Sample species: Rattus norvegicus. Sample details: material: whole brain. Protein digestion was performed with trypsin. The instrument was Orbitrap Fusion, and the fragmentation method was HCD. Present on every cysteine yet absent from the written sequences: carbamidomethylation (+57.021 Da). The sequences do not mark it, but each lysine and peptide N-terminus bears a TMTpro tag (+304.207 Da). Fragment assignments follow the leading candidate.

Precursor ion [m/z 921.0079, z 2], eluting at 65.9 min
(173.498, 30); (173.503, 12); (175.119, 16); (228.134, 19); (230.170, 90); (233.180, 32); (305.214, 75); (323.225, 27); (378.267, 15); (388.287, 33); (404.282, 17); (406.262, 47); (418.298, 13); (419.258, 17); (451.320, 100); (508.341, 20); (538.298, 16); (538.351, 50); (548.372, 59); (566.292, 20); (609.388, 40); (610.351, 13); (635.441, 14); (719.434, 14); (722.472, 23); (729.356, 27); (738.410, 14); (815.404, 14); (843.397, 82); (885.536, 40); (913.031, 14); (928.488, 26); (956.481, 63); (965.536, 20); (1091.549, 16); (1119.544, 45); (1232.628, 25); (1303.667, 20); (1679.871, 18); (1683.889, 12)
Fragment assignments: 451.32 [y1 +K], 538.35 [y2 +S], 609.39 [y3 +A], 722.47 [y4 +L], 885.54 [y5 +Y], 406.26 [b1 +T], 566.29 [b2 +C], 729.36 [b3 +Y], 843.40 [b4 +N], 956.48 [b5 +I], 1119.54 [b6 +Y], 1232.63 [b7 +L], 1303.67 [b8 +A], 378.27 [a1], 538.30 [a2], 815.40 [a4], 928.49 [a5], 1091.55 [a6], 228.13 [int. NI], 305.21 [cleaved tag]
Proposed peptide: TCYNIYLASK [0.99]
Calculated monoisotopic mass: 1840.0050 Da
Precursor mass error: -2.0 ppm
Explained intensity: 61%
Bonds covered: 9 of 9
Order taken from the database: none